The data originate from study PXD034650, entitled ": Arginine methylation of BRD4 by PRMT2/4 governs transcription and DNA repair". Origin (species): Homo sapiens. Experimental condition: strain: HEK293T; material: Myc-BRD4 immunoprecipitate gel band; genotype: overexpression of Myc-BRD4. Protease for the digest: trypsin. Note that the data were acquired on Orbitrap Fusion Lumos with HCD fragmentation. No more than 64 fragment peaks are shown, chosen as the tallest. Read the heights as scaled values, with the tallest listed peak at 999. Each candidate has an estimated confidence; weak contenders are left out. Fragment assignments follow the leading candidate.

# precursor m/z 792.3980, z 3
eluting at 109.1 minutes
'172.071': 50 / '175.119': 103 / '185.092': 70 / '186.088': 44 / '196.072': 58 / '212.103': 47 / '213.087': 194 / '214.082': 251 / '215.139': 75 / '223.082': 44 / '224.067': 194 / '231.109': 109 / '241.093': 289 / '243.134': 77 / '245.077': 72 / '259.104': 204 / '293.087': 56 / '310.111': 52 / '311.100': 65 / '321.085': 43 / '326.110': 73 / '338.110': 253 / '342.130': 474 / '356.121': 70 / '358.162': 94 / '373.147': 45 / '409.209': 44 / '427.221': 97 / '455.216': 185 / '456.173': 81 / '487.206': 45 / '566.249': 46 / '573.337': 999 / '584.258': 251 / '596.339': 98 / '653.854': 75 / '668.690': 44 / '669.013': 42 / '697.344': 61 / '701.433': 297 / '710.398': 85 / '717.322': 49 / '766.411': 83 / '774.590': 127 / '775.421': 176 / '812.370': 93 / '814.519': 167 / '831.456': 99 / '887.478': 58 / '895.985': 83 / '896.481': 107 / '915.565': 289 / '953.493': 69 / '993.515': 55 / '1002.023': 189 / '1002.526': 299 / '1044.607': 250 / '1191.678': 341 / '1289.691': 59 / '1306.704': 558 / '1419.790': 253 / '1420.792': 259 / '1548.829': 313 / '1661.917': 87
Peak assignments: 175.119 (y1 +R), 573.337 (y5), 701.433 (y6 +K), 814.519 (y7 +L), 915.565 (y8 +T), 1044.607 (y9 +E), 1191.678 (y10 +F), 596.339 (y10²⁺), 1306.704 (y11 +D), 653.854 (y11²⁺), 1419.790 (y12 +I), 710.398 (y12²⁺), 1548.829 (y13 +E), 1661.917 (y14 +I), 831.456 (y14²⁺), 895.985 (y15²⁺ +E), 953.493 (y16²⁺ +D), 1002.023 (y17²⁺ +P), 172.071 (b1 +[Carbamidomethyl]-N), 259.104 (b2 +S), 373.147 (b3 +N), 766.411 (y13-NH3²⁺), 887.478 (y15-NH3²⁺), 993.515 (y17-NH3²⁺), 241.093 (b2-H2O), 356.121 (b3-NH3), 231.109 (a2), 185.092 (int(PS)), 212.103 (int(NP)), 213.087 (int(PD)), 215.139 (int(TL)), 243.134 (int(EI)), 245.077 (int(DE)), 342.130 (int(PDE)), 358.162 (int(DEI)), 455.216 (int(PDEI)), 456.173 (int(NPDE)), 487.206 (int(DEIE)), 584.258 (int(PDEIE)), 697.344 (int(PDEIEI)), 896.481 (y15²⁺+i), 1002.526 (y17²⁺+i), 1420.792 (y12+i)
Top hit: [Carbamidomethyl]-NSNPDEIEIDFETLKPSTLR - high
Mods: carbamidomethylation on the N-terminus
Precursor mass error: +2.9 ppm
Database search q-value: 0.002
Species: Homo sapiens
Neutral mass: 2374.172 Da
Stretches of unproven order: P16-L19